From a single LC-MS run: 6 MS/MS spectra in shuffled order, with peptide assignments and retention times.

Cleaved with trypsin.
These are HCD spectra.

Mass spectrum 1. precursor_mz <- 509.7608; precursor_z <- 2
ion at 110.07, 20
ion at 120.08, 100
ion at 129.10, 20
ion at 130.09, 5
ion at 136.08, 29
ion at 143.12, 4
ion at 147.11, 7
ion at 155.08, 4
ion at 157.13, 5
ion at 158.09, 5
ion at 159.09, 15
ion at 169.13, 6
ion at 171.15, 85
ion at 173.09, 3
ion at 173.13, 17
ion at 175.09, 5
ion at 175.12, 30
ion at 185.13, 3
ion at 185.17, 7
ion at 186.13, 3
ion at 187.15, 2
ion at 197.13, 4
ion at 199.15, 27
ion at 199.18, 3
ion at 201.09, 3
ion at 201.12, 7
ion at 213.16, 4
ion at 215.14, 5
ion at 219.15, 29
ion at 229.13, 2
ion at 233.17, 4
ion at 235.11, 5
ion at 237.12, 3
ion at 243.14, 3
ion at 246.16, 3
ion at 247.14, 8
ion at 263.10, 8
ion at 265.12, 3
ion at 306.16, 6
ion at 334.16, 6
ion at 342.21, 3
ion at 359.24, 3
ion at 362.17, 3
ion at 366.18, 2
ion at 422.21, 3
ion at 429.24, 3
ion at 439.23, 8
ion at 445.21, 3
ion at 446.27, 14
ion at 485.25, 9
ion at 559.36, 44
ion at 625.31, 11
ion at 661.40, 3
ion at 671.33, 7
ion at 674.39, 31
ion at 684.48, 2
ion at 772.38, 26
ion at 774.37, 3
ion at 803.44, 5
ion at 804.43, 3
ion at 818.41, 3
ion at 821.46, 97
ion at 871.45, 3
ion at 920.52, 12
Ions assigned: 120.08 -> imm(F), 175.12 -> y1, 219.15 -> a2, 136.08 -> imm(Y), 772.38 -> y5, 159.09 -> imm(W), 625.31 -> y4, 439.23 -> y3, 247.14 -> b2, 158.09 -> y1-NH3, 871.45 -> y6, 422.21 -> y3-NH3
Leading candidate: FVFWYTR (confident, 99%)
Elution time: 54.2 minutes

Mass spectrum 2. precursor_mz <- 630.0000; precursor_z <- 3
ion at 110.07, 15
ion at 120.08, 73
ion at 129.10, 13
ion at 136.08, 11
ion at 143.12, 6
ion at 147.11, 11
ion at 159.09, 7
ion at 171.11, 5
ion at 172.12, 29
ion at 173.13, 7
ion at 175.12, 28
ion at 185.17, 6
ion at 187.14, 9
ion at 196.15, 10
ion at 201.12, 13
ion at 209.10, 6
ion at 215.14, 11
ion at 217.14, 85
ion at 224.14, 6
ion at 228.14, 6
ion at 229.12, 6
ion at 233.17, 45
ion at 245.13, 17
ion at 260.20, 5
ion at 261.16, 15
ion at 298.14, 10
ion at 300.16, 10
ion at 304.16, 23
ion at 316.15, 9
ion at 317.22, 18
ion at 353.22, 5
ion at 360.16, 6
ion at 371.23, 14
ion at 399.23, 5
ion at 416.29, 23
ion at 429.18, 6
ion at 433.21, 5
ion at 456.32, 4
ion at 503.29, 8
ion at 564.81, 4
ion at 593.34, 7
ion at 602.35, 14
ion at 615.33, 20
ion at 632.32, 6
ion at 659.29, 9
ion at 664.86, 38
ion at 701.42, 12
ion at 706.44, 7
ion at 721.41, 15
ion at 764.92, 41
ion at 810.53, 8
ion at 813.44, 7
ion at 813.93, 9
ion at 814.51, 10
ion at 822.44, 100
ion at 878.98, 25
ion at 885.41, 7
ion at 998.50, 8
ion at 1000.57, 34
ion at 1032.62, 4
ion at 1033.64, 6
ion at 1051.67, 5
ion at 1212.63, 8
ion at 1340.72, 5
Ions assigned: 822.44 -> y14²⁺, 217.14 -> a2, 764.92 -> y13²⁺, 664.86 -> y11²⁺, 175.12 -> y1, 878.98 -> y15²⁺, 304.16 -> y2, 615.33 -> y10²⁺, 245.13 -> b2, 721.41 -> y12²⁺, 201.12 -> int. SI, 215.14 -> int. TL, 298.14 -> int. LDS-H2O, 316.15 -> int. LDS, 813.93 -> y14-NH3²⁺, 187.14 -> int. TL-CO, 998.50 -> y8-NH3, 1212.63 -> y10-NH3, 813.44 -> y14-H2O²⁺, 173.13 -> int. SI-CO, 885.41 -> y7-NH3, 229.12 -> int. LD, 360.16 -> b3, 433.21 -> y3, 564.81 -> y9²⁺
Leading candidate: MLDSIVTLLSRPEEER (confident, 99%)
Elution time: 62.1 minutes

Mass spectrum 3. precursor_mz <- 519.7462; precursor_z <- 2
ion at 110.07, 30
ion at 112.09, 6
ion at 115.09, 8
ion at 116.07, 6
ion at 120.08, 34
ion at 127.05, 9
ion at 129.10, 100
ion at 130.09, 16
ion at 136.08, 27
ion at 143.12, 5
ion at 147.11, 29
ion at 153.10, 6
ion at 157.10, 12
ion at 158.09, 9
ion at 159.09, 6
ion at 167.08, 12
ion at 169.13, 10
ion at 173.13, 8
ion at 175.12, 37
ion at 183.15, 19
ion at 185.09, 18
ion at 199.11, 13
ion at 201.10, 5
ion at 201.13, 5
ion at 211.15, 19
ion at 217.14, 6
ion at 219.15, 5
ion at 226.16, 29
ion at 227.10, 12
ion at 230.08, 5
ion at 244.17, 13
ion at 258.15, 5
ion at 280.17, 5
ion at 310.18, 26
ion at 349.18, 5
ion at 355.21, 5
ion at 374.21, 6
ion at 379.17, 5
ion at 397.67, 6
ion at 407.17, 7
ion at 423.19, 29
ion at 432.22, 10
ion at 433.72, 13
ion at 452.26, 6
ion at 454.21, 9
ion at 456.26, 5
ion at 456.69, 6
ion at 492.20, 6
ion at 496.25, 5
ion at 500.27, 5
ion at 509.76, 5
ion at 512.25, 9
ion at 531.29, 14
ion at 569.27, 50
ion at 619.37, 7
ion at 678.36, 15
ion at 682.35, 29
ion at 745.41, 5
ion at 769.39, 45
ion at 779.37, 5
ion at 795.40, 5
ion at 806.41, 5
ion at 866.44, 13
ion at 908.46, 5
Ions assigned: 569.27 -> y5, 769.39 -> y7, 175.12 -> y1, 682.35 -> y6, 136.08 -> imm(Y), 866.44 -> y8, 433.72 -> y8²⁺, 512.25 -> y4, 158.09 -> y1-NH3, 112.09 -> imm(R-NH3), 258.15 -> int. SLG, 349.18 -> y3
Leading candidate: GDPSLGYSSR (confident, 99%)
Likely interfering peptide: DNQFVQER (2+), giving 230.08 -> b2, 432.22 -> y3, 531.29 -> y4, 678.36 -> y5, 806.41 -> y6
Elution time: 19.4 minutes

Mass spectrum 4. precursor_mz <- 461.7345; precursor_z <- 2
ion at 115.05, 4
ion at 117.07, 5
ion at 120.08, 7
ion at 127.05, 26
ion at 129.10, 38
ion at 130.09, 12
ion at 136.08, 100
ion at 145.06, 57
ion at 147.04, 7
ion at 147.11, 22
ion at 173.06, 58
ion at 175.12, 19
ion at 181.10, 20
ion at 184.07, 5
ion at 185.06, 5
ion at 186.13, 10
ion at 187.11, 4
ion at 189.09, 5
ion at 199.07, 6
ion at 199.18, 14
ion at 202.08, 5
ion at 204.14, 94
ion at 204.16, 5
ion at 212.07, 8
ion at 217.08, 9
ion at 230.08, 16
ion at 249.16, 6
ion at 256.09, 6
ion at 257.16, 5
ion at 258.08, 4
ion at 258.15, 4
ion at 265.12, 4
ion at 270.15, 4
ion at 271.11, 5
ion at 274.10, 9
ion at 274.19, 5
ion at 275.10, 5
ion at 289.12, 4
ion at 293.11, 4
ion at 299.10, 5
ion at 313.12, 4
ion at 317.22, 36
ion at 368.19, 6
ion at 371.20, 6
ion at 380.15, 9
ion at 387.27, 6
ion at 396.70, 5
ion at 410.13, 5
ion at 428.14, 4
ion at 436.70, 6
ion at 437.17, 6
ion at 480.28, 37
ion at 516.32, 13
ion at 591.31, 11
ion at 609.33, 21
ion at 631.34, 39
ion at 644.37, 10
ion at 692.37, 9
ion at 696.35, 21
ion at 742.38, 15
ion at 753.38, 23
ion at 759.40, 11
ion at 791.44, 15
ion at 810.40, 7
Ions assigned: 136.08 -> imm(Y), 631.34 -> y5, 175.12 -> y1, 742.38 -> y6-NH3, 516.32 -> y4, 759.40 -> y6, 371.20 -> y6-H2O²⁺, 387.27 -> y3, 274.19 -> y2, 257.16 -> y2-NH3, 275.10 -> b2-NH3
Leading candidate: YQDEIVR (confident, 99%)
Elution time: 18.5 minutes

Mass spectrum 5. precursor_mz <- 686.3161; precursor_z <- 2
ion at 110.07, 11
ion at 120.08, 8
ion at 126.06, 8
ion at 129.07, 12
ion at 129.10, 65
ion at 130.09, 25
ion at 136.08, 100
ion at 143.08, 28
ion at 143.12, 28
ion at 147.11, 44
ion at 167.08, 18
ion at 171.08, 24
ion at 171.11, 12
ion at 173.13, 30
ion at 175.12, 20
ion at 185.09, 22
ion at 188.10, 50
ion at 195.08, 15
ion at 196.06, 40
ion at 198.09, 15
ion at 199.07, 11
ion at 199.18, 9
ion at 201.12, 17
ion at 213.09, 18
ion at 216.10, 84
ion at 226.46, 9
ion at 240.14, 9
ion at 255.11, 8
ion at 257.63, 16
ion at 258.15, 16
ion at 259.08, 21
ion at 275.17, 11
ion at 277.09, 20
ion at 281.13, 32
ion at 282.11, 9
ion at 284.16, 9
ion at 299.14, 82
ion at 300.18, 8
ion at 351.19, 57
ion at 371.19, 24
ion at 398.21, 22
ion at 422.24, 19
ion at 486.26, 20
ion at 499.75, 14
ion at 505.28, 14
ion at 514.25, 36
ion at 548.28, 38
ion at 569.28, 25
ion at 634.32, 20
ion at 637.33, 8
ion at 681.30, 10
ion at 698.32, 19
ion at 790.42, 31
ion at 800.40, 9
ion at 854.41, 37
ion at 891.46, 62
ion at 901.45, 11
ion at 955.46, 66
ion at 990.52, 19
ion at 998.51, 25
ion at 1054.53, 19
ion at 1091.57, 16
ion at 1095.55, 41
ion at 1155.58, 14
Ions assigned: 136.08 -> imm(Y), 129.10 -> y1-H2O, 147.11 -> y1, 1095.55 -> y9, 548.28 -> y9²⁺, 998.51 -> y8, 130.09 -> y1-NH3, 259.08 -> b2-H2O, 277.09 -> b2, 213.09 -> b2-CH4SO, 499.75 -> y8²⁺, 901.45 -> y7, 800.40 -> y6, 120.08 -> imm(F)
Leading candidate: EM[Oxidation]PPTYFQTNK (confident, 99%)
Likely interfering peptide: NTTVTGVEM[Oxidation]FQK (2+), giving 216.10 -> b2, 275.17 -> y2, 422.24 -> y3, 698.32 -> y5, 854.41 -> y7, 955.46 -> y8, 1054.53 -> y9, 1155.58 -> y10
Elution time: 27.4 minutes

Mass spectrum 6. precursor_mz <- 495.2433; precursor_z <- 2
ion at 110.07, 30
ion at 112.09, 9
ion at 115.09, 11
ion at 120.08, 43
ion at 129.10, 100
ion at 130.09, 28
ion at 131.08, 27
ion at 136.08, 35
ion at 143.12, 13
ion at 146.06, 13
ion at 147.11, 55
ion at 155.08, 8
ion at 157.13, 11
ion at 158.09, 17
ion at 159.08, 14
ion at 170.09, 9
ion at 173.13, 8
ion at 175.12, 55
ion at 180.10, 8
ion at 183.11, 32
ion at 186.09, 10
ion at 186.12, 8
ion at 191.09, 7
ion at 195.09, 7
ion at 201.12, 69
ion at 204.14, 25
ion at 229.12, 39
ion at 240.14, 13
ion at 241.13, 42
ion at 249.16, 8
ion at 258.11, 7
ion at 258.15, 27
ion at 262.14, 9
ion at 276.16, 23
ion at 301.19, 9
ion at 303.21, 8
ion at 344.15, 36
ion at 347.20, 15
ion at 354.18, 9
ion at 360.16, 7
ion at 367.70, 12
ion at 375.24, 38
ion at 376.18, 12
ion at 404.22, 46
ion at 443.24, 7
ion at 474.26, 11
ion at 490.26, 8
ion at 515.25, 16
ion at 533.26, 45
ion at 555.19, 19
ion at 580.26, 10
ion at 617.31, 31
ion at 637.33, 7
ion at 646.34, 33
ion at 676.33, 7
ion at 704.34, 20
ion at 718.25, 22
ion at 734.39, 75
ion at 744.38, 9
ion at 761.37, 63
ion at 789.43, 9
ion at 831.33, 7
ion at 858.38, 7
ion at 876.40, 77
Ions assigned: 129.10 -> y1-H2O, 876.40 -> y8, 201.12 -> a2, 761.37 -> y7, 147.11 -> y1, 404.22 -> y4, 533.26 -> y5, 229.12 -> b2, 344.15 -> b3, 646.34 -> y6, 130.09 -> y1-NH3, 276.16 -> y2, 515.25 -> y5-H2O, 347.20 -> y3, 858.38 -> y8-H2O, 258.11 -> int. EGA
Leading candidate: LDDIEGAEK (confident, 99%)
Elution time: 18.3 minutes